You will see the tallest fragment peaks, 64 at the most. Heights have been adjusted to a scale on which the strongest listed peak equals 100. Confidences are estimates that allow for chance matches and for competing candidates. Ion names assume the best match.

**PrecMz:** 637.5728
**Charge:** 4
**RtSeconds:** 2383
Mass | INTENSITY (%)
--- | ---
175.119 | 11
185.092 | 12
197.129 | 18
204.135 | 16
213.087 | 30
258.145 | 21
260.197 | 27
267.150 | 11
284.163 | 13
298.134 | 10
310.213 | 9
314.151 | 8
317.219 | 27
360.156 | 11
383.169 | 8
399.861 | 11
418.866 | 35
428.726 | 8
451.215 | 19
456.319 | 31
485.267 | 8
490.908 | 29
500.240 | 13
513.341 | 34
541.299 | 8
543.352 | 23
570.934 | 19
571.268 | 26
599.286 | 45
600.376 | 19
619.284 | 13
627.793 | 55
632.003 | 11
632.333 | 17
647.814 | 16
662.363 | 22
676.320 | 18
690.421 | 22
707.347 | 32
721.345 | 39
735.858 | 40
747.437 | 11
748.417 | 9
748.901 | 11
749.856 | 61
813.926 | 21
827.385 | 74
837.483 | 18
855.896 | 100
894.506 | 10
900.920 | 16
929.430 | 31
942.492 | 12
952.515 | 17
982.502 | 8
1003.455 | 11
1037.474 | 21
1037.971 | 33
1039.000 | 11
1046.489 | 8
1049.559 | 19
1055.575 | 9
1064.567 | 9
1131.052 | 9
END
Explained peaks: 260.197 y2 | 456.319 y4 | 543.352 y5 | 690.421 y6 | 837.483 y7 | 952.515 y8 | 1049.559 y9 | 298.134 b4^2 | 627.793 b10^2 | 418.866 b10^3 | 676.320 b11^2 | 451.215 b11^3 | 749.856 b12^2 | 500.240 b12^3 | 855.896 b14^2 | 570.934 b14^3 | 929.430 b15^2 | 1046.489 b17^2 | 383.169 b6-H2O^2 | 619.284 b10-NH3^2 | 1037.474 b17-H2O^2 | 1037.971 b17-NH3^2 | 185.092 int SP | 197.129 int PV | 213.087 int DP | 284.163 int SPV | 310.213 int PVL | 360.156 int DPF | 571.268 b14^3 iso1
Assignment: H(+57.02)RDETSLSRDPFPDFFSPVLK, probability 0.55; alternatively (+57.02)-HRDETSLSRDPFPDFFSPVLK, probability 0.10; alternatively HRDE(+57.02)TSLSRDPFPDFFSPVLK, probability 0.05; alternatively another sequence or form, probability 0.30
These differ only in where the modification sits.
Observed mass: 2546.262 Da

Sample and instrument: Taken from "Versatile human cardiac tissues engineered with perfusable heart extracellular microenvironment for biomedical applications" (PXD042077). This sample is of Sus scrofa domesticus origin. Cleavage enzyme: trypsin. Measured on Q Exactive HF (HCD).